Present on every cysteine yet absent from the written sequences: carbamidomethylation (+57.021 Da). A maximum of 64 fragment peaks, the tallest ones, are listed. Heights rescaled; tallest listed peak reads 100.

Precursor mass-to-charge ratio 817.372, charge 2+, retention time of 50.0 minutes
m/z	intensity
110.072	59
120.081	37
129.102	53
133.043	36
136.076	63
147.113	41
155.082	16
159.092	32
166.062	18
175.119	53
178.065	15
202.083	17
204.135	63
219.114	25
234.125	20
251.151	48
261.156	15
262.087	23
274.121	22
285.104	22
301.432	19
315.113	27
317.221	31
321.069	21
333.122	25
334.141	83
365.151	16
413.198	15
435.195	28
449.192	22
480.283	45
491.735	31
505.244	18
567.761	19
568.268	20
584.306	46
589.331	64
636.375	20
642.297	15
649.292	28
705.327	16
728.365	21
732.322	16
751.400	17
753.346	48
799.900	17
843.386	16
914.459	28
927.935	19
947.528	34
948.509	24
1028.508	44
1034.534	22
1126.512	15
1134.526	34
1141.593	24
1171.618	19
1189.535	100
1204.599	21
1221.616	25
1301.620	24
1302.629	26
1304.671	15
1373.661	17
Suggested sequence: ATCCLNYN[Deamidated]GVYIGK
Confidence: secure
Elemental formula: C70H108N18O23S2 | Monoisotopic mass: 1632.7276 Da | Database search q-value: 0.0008 | Measured neutral mass: 1632.729 Da | Order not fixed by the main ion series: A1-C3, G9-V10
Ion assignments: 204.14 y2 | 136.08 imm Y | 129.10 y1-H2O | 480.28 y4 | 1028.51 y9 | 147.11 y1 | 133.04 imm C(cam) | 317.22 y3 | 914.46 y8 | 315.11 b3-H2O | 1302.63 y11 iso1 | 333.12 b3 | 1301.62 y11 | 1141.59 y10 | 636.38 y6 | 751.40 y7 | 155.08 b2-H2O

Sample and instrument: Sample species: Danio rerio. Proteolysis was carried out with trypsin. Instrument = Q Exactive HF; fragmentation = HCD.